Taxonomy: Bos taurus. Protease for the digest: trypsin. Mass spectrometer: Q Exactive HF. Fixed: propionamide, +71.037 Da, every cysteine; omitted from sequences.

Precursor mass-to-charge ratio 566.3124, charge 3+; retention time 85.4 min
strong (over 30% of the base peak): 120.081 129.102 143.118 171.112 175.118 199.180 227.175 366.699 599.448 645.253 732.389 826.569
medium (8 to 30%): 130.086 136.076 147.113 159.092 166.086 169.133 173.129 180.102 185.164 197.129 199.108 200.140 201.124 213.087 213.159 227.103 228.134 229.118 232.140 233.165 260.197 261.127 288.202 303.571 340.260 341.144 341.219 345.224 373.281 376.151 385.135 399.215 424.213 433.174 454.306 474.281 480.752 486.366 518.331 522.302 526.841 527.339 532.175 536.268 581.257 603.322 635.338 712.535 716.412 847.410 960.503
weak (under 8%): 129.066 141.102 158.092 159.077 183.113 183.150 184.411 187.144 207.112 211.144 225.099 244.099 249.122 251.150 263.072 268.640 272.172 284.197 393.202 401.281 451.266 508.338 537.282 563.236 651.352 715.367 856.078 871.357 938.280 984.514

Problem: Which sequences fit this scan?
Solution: IM[Oxidation]DGPDPENIILILK
ID confidence: 99%
Lower-ranked matches: -

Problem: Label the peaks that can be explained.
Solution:
- 147.11: y1
- 260.20: y2
- 373.28: y3
- 187.14: y3++
- 486.37: y4
- 599.45: y5
- 712.54: y6
- 826.57: y7
- 526.84: y9++
- 261.13: b2
- 376.15: b3
- 433.17: b4
- 645.25: b6
- 871.36: b8
- 129.10: y1-H2O
- 130.09: y1-NH3
- 518.33: y9-NH3++
- 197.13: b2-CH4SO
- 581.26: b6-CH4SO
- 340.26: int IIL
- 341.14: int PEN
- 341.22: int NII
- 385.14: int DGPD
- 454.31: int NIIL
- 527.34: y9++ 13C

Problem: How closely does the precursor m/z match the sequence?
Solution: The computed m/z is 566.3112; the error is therefore +2.2 ppm.